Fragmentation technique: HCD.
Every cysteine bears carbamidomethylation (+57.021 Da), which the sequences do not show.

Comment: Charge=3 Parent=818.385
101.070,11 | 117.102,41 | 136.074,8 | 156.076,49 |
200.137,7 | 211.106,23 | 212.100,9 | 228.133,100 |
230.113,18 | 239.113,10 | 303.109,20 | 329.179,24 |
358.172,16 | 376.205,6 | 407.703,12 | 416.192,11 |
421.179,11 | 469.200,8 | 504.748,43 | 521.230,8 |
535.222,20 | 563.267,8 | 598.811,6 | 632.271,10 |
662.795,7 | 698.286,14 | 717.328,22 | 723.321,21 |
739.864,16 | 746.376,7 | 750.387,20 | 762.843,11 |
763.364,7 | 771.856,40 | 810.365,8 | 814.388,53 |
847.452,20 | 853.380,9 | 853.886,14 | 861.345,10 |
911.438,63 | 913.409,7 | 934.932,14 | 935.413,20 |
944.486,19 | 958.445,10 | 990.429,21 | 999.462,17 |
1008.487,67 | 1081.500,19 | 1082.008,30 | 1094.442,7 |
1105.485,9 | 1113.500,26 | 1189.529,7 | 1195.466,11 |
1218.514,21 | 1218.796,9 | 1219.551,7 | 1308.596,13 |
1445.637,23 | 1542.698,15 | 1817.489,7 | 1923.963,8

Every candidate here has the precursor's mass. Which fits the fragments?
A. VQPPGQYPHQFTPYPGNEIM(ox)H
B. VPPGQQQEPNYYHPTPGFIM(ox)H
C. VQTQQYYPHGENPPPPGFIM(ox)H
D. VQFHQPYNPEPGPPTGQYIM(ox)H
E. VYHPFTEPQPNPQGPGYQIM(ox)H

Pick C, VQTQQYYPHGENPPPPGFIM(ox)H.

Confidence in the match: almost certain, 99%
Peak assignments:
101.070  Q immonium
136.074  Y immonium
156.076  y1
200.137  a2
211.106  b2-NH3
212.100  internal NP
228.133  b2
230.113  internal QT
239.113  y2-CH4SO
303.109  y2
329.179  b3
358.172  internal QTQ
407.703  y7 2+
416.192  y3
421.179  internal PHGE
504.748  y9 2+
521.230  internal TQQY
535.222  internal PHGEN
563.267  y4
632.271  internal PHGENP
717.328  y6
723.321  b12 2+
750.387  y7-CH4SO
762.843  b13-H2O 2+
771.856  b13 2+
814.388  y7
853.380  y15 2+
853.886  y15 2+ isotope
911.438  b7
934.932  y16 2+
990.429  y17-NH3 2+
1008.487  b8
1081.500  y19-CH4SO 2+
1082.008  y19-CH4SO 2+ isotope
1105.485  y10-NH3
1113.500  y19 2+
1308.596  y12
1445.637  b12
1542.698  b13